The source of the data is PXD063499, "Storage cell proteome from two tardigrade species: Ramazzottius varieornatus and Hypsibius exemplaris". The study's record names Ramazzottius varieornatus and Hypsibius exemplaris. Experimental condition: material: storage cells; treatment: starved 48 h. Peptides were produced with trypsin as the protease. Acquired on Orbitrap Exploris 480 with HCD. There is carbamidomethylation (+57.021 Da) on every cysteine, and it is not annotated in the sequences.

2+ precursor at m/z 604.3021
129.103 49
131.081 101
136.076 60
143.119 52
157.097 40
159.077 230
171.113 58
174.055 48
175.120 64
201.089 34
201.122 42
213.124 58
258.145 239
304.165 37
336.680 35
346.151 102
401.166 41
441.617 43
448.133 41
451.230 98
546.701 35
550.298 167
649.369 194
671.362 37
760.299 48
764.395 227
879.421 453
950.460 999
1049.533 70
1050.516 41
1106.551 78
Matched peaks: 129.103 (int. GV-CO), 131.081 (a2), 143.119 (int. VA-CO), 157.097 (int. GV), 159.077 (b2), 171.113 (int. VA), 175.120 (y1), 258.145 (b3), 304.165 (y2), 401.166 (int. VADD), 451.230 (y3), 550.298 (y4), 649.369 (y5), 764.395 (y6), 879.421 (y7), 950.460 (y8), 1049.533 (y9), 1106.551 (y10)
Likeliest peptide: TGVADDVVFER 0.99
PTMs: none; Chemical formula: C52H82N14O19; Calculated mass: 1206.5881 Da; Mass error: +1.3 ppm; Matched intensity: 84%; Bonds covered: 10 of 10; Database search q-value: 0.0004; Source protein: Spectrin beta chain, non-erythrocytic 5 (BV898_18576, A0A9X6NHU7); Measured neutral mass: 1206.590 Da; Order not fixed by the main ion series: none